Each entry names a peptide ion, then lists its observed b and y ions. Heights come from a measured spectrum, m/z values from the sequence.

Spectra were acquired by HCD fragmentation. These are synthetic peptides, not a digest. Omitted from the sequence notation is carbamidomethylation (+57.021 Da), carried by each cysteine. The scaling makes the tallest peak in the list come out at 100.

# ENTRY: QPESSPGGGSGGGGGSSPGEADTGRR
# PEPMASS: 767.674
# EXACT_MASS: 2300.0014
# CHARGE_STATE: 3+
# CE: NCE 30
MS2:
175.119; 2 y(1)
226.119; 1 b(2)
245.148; 12 y(4)²⁺
302.662; 1 y(5)²⁺
338.180; 3 y(6)²⁺
355.161; 1 b(3)
479.739; 6 y(9)²⁺
489.289; 5 y(4)
523.255; 2 y(10)²⁺
529.225; 1 b(5)
566.771; 1 y(11)²⁺
595.281; 1 y(12)²⁺
623.792; 1 y(13)²⁺
652.303; 2 y(14)²⁺
675.353; 1 y(6)
680.814; 3 y(15)²⁺
709.324; 6 y(16)²⁺
752.840; 5 y(17)²⁺
781.351; 7 y(18)²⁺
809.862; 9 y(19)²⁺
838.373; 14 y(20)²⁺
886.899; 100 y(21)²⁺
930.415; 11 y(22)²⁺
958.470; 1 y(9)
973.931; 9 y(23)²⁺
1038.452; 9 y(24)²⁺
1063.952; 1 b(25)²⁺
1086.979; 1 y(25)²⁺

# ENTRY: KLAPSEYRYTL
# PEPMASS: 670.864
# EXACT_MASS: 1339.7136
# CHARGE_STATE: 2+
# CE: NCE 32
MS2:
242.186; 8 b(2)
313.223; 13 b(3)
514.756; 19 y(8)²⁺
550.275; 11 y(9)²⁺
715.377; 7 y(5)
931.452; 11 y(7)
1028.505; 100 y(8)
1099.542; 72 y(9)
1212.626; 23 y(10)

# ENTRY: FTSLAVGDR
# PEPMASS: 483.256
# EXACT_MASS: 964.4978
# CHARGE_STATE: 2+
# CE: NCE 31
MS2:
175.119; 20 y(1)
249.123; 26 b(2)
336.155; 6 b(3)
347.167; 16 y(3)
446.236; 26 y(4)
517.273; 56 y(5)
630.357; 23 y(6)
717.389; 100 y(7)
818.437; 21 y(8)

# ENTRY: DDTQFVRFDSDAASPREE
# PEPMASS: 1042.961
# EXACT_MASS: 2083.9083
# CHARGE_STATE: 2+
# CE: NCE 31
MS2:
231.061; 2 b(2)
332.109; 2 b(3)
460.167; 5 b(4)
530.257; 15 y(4)
607.236; 7 b(5)
617.289; 7 y(5)
688.326; 6 y(6)
690.313; 4 y(12)²⁺
706.304; 3 b(6)
759.363; 83 y(7)
813.381; 2 y(14)²⁺
862.405; 4 b(7)
874.390; 3 y(8)
904.914; 10 b(16)²⁺
927.935; 100 y(16)²⁺
961.422; 43 y(9)
985.448; 41 y(17)²⁺
1009.474; 3 b(8)
1076.449; 5 y(10)
1124.501; 33 b(9)
1211.533; 3 b(10)
1223.517; 10 y(11)
1326.560; 36 b(11)
1397.597; 4 b(12)
1468.634; 5 b(13)
1555.666; 6 b(14)

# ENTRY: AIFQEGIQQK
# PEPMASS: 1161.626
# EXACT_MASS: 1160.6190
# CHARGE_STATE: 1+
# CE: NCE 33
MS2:
185.128; 27 b(2)
275.171; 15 y(2)
332.197; 21 b(3)
403.230; 56 y(3)
516.314; 21 y(4)
573.336; 100 y(5)
589.298; 30 b(5)
646.320; 72 b(6)
702.378; 61 y(6)
759.404; 35 b(7)
830.437; 20 y(7)
977.505; 51 y(8)

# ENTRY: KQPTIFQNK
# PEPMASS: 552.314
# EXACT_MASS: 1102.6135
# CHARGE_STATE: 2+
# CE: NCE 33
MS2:
147.113; 7 y(1)
257.161; 19 b(2)
261.156; 17 y(2)
354.214; 1 b(3)
389.214; 14 y(3)
422.240; 1 b(7)²⁺
424.237; 8 y(7)²⁺
455.261; 1 b(4)
479.261; 12 b(8)²⁺
488.267; 1 y(8)²⁺
536.283; 34 y(4)
568.345; 3 b(5)
649.367; 11 y(5)
715.414; 2 b(6)
750.414; 10 y(6)
843.472; 1 b(7)
847.467; 100 y(7)
957.515; 4 b(8)
975.526; 3 y(8)